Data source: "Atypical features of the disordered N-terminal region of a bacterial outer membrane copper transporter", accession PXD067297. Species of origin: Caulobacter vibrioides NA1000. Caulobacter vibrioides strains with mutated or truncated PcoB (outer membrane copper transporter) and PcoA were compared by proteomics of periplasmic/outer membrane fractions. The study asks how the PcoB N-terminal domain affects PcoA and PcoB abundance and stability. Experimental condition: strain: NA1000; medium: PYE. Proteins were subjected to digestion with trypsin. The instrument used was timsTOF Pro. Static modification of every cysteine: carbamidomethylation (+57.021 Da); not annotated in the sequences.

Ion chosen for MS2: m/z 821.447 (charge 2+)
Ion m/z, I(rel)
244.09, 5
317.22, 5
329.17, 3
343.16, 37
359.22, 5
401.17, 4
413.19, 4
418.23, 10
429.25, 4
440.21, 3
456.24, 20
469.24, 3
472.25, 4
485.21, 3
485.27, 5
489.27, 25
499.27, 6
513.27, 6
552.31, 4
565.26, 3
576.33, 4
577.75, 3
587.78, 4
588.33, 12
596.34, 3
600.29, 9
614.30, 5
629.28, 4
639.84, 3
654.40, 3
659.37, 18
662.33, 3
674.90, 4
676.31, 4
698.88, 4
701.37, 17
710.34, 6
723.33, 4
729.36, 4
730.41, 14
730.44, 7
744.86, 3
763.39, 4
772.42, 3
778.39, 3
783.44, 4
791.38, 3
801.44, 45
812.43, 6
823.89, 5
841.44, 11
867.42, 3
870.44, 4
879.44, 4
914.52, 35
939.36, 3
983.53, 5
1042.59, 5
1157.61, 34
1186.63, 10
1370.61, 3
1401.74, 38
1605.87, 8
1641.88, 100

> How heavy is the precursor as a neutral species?
It is 1640.879 Da, since (m/z − 1.00728) × 2 gives that value.

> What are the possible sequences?
#1 VQDLGSQIAAAVAGDVK (confidence 0.99)

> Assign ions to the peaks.
b3 at 343.16, y4 at 418.23, b4 at 456.24, y5-NH3 at 472.25, y5 at 489.27, b5 at 513.27, y6 at 588.33, b6 at 600.29, y7 at 659.37, y15-H2O++ at 698.88, b7-H2O at 710.34, y8 at 730.41, y16-NH3++ at 763.39, y9-H2O at 783.44, y9 at 801.44, prec-H2O++ at 812.43, b8 at 841.44, y10 at 914.52, b10 at 983.53, y11 at 1042.59, y13 at 1186.63, prec at 1641.88

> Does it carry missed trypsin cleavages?
No.

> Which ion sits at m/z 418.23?
At m/z 418.23 the ion is y4, which denotes the last 4 residues (GDVK), charge 1+.

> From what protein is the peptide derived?
tRNA/rRNA methyltransferase (CCNA_01691, A0A0H3C8K3), residues 215 to 231.